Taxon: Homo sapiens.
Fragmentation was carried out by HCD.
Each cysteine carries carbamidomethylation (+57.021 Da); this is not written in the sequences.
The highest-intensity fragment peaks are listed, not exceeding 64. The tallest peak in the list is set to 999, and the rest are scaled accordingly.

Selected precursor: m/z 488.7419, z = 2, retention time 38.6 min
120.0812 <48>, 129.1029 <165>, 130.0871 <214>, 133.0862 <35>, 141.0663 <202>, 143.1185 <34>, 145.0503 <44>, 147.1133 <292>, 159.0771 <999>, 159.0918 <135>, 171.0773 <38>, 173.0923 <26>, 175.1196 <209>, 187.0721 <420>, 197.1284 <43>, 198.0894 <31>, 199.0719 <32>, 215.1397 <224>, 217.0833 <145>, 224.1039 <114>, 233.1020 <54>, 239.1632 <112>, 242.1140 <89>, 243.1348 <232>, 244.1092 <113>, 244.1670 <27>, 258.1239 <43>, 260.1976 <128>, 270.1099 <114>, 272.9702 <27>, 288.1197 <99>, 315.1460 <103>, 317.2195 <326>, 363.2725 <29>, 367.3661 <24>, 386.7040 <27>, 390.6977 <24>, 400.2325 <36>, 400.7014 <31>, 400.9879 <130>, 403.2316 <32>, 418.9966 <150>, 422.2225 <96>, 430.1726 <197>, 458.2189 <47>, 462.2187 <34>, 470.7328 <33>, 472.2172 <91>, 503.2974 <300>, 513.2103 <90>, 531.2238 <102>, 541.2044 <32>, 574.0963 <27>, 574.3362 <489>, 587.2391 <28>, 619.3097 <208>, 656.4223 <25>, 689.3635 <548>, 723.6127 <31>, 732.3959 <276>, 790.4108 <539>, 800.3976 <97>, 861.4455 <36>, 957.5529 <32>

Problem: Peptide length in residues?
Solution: Number of residues: 9.

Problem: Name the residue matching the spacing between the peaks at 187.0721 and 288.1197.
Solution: The residue mass of threonine (T) is 101.0477, which matches the gap of 101.0476.

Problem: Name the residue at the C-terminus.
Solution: The residue is lysine (K).

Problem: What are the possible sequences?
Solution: DATDAWGIK - 99%

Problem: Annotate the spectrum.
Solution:
y1-H2O+: 129.1029
y1-NH3+: 130.0871
y1+: 147.1133
a2+: 159.0771
imm(W): 159.0918
AT internal: 173.0923
b2+: 187.0721
TD-H2O internal: 199.0719
TD internal: 217.0833
WG internal: 244.1092
AW internal: 258.1239
y2+: 260.1976
b3-H2O+: 270.1099
b3+: 288.1197
AWG internal: 315.1460
y3+: 317.2195
y7-H2O++: 386.7040
y8-H2O++: 422.2225
DAWG internal: 430.1726
y4+: 503.2974
y5+: 574.3362
y6+: 689.3635
y7+: 790.4108
y8+: 861.4455

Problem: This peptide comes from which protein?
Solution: Stomatin (STOM, P27105), residues 180 to 188.

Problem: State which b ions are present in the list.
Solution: b2 and b3.

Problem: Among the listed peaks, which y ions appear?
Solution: y1, y2, y3, y4, y5, y6, y7 and y8.

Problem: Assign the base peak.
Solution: The signal at m/z 159.0771 is annotated a2+: the first 2 residues (DA), charge 1+, minus CO.